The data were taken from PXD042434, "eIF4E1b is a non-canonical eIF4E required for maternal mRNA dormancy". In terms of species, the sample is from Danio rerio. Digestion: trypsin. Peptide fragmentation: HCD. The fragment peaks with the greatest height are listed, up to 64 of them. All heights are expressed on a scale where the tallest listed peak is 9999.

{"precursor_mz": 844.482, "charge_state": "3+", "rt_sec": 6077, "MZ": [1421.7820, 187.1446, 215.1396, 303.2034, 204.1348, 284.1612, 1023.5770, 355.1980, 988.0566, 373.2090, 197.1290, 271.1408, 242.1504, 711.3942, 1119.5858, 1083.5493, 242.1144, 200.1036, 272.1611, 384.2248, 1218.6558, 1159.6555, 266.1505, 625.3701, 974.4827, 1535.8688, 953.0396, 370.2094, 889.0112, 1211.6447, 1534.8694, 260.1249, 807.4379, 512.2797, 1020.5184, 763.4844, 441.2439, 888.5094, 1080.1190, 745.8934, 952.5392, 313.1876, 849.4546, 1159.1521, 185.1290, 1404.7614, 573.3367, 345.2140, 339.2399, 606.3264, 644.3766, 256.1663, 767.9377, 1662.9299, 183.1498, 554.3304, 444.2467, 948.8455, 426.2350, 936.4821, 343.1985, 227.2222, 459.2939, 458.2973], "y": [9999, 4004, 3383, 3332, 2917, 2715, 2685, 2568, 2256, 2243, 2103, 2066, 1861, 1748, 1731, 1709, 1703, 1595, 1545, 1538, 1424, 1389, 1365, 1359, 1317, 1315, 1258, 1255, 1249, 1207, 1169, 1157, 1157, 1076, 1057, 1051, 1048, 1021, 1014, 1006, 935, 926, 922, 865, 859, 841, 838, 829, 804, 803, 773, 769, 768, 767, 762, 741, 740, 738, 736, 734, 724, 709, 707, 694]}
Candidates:
- LTSALAAQLQIPIKFEYANGVVGK [high, 99%]
Mods: none | Chemical formula: C117H191N29O33 | Share of listed intensity explained: 82% | Bonds covered: 18 of 23 | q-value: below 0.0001 | Measured neutral mass: 2530.424 Da
Explained peaks: internal AL = 185.13; a_2 = 187.14; b_2-H2O = 197.13; internal AQ = 200.10; y_2 = 204.13; b_2 = 215.14; internal TSA-H2O = 242.11; internal QL = 242.15; internal ALA = 256.17; internal TSA = 260.12; internal AAQ = 271.14; internal SAL = 272.16; b_3-H2O = 284.16; y_3 = 303.20; internal AQL = 313.19; internal PIK = 339.24; internal SALA = 343.20; a_4 = 345.21; b_4-H2O = 355.20; internal QLQ = 370.21; b_4 = 373.21; internal LAAQ = 384.22; internal AQLQ = 441.24; y_5 = 459.29; y_6 = 573.34; y_11²⁺ = 606.33; y_7 = 644.38; y_13²⁺ = 711.39; y_14²⁺ = 767.94; y_8 = 807.44; y_16²⁺ = 888.51; y_16²⁺ 13C = 889.01; y_9 = 936.48; y_17²⁺ = 952.54; y_17²⁺ 13C = 953.04; y_18²⁺ = 988.06; y_19²⁺ = 1023.58; y_20²⁺ = 1080.12; y_10 = 1083.55; y_22²⁺ = 1159.15; y_22²⁺ 13C = 1159.66; y_11 = 1211.64; y_13-NH3 = 1404.76; y_13 = 1421.78; y_14 = 1534.87; y_14 13C = 1535.87; y_15 = 1662.93